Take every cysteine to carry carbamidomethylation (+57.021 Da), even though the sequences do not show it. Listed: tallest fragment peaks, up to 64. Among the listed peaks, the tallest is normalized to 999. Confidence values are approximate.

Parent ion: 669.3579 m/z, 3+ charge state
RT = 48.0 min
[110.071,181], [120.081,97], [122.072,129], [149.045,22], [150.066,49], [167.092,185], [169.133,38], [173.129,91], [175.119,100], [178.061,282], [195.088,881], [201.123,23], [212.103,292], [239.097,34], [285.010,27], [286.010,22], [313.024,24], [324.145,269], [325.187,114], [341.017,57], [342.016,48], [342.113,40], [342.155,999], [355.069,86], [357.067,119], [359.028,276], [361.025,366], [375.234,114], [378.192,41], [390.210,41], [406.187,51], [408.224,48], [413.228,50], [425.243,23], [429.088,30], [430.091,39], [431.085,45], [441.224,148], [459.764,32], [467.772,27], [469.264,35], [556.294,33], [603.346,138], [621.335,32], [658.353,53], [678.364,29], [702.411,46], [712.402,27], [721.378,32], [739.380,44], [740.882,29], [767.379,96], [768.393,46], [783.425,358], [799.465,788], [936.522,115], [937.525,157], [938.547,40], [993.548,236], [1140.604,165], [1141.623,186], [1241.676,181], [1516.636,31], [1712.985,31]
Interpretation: GHFVPNITFGHPVVESLR (0.99)
Elemental formula: C93H140N26O24 | Theoretical neutral mass: 2005.0534 Da | Precursor error: -0.8 ppm | Observed mass: 2005.052 Da | Residues the ladder does not order: G1-H2, P5-I7, V14-E15, S16-L17
Fragment assignments: 175.119 y1, 375.234 y3, 603.346 y5, 702.411 y6, 799.465 y7, 936.522 y8, 993.548 y9, 1140.604 y10, 621.335 y11++, 783.425 y14++, 195.088 b2, 342.155 b3, 441.224 b4, 459.764 y8-H2O++, 324.145 b3-H2O, 167.092 a2, 413.228 a4, 173.129 internal-SL-CO, 201.123 internal-SL, 212.103 internal-PN, 325.187 internal-PNI, 110.071 immonium H, 120.081 immonium F

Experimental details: Organism of origin: Homo sapiens. Peptide fragmentation: HCD.